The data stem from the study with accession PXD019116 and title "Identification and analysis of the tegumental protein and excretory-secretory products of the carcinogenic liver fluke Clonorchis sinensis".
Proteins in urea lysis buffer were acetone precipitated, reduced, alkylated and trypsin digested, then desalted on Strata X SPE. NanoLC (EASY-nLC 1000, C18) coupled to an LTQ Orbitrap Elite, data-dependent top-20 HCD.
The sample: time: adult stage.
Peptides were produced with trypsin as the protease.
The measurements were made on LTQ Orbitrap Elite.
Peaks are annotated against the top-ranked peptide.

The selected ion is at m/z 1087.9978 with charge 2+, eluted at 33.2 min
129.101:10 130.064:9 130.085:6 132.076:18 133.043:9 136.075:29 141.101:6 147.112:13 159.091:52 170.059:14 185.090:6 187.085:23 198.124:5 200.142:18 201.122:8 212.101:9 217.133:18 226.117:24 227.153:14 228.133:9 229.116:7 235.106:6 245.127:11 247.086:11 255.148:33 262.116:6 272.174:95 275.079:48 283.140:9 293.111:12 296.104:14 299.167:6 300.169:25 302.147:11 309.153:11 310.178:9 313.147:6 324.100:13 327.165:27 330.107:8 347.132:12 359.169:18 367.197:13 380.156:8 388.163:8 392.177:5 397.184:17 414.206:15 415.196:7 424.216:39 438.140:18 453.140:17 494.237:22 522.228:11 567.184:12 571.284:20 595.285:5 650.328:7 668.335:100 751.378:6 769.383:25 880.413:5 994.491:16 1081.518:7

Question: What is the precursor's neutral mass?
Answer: 2173.981 Da, the result of (m/z minus 1.00728) times 2.

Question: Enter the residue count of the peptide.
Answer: 18 residues.

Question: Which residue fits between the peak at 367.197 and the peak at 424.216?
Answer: Spacing 57.019 -> glycine (G), residue mass 57.021.

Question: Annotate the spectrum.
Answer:
y1 +K	147.112
y3 +GY	367.197
y4 +G	424.216
y5 +F	571.284
y6 +P	668.335
y7 +T	769.383
y9 +PQ	994.491
y10 +S	1081.518
b2 +WI	300.169
y1-H2O	129.101
y1-NH3	130.085
y7-H2O	751.378
y8-NH3	880.413
b3-NH3	397.184
a2	272.174
int(SP)	185.090
int(PQ-CO)	198.124
int(EV-CO)	201.122
int(PF-CO)	217.133
int(PQ)	226.117
int(IN)	228.133
int(EV)	229.116
int(PF)	245.127
int(NC(cam)-CO)	247.086
int(FGG)	262.116
int(NC(cam))	275.079
int(YE)	293.111
int(C(cam)Y-CO)	296.104
int(PFG)	302.147
int(PQT-H2O)	309.153
int(SPQ)	313.147
int(C(cam)Y)	324.100
int(PQT)	327.165
int(PFGG)	359.169
int(INC(cam))	388.163
int(YEV)	392.177
int(NC(cam)Y)	438.140
int(C(cam)YE)	453.140
int(PFGGY)	522.228
int(NC(cam)YE)	567.184
imm C(cam)	133.043
imm Y	136.075
imm W	159.091

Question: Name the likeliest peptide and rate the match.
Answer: WINC(cam)YEVESPQTPFGGYK
Certainty: almost certain, 99%

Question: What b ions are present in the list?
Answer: b2.